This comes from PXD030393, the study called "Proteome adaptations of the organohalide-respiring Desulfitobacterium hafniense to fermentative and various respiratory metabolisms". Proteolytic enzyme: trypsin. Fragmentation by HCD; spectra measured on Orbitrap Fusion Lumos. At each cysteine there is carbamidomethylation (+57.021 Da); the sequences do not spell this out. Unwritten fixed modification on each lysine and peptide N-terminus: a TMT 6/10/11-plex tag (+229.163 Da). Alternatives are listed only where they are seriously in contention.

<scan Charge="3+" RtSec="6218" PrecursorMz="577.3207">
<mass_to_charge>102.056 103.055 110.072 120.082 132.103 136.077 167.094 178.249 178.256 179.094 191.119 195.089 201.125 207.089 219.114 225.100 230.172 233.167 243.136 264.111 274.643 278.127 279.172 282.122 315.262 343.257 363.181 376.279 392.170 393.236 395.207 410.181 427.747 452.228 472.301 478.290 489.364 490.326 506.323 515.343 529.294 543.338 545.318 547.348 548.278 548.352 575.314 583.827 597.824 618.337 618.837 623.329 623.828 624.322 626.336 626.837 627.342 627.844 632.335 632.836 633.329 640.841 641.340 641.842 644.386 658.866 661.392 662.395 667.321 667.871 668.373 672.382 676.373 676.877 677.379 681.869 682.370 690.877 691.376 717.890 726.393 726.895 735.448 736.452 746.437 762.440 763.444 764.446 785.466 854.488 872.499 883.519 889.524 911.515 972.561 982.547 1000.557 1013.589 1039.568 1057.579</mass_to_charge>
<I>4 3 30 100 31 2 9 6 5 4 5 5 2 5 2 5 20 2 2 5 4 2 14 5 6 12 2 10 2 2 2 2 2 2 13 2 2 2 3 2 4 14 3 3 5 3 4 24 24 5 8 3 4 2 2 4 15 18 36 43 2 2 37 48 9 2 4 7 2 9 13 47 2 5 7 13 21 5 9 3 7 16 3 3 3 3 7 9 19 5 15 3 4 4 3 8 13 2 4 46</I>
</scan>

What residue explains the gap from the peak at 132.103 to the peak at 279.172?
Observed 147.069, residue mass 147.068, matched to phenylalanine (F).

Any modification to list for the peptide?
The answer is no.

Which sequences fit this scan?
IEAELSQGHSVAFL (prob. 0.99)

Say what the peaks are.
102.056 [immonium E], 110.072 [immonium H], 120.082 [immonium F], 132.103 [y1], 167.094 [int GH-CO], 191.119 [int AF-CO], 195.089 [int GH], 201.125 [int LS], 207.089 [int HS-H2O], 219.114 [int AF], 225.100 [int HS], 230.172 [whole tag], 243.136 [int EL], 264.111 [int GHS-H2O], 279.172 [y2], 282.122 [int GHS], 315.262 [a1], 343.257 [b1], 395.207 [int HSVA], 410.181 [int SQGH], 472.301 [b2], 515.343 [a3], 543.338 [b3], 597.824 [b9++], 632.335 [b10-H2O++], 632.836 [b10-H2O++ iso1], 641.340 [b10++], 641.842 [b10++ iso1], 644.386 [a4], 672.382 [b4], 681.869 [b11-H2O++], 682.370 [b11-H2O++ iso1], 690.877 [b11++], 726.393 [b12++], 785.466 [b5], 854.488 [b6-H2O], 872.499 [b6], 972.561 [a7], 982.547 [b7-H2O], 1000.557 [b7], 1039.568 [b8-H2O], 1057.579 [b8]

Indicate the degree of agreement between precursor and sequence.
Theory gives m/z 577.3156; the error is then +8.9 ppm.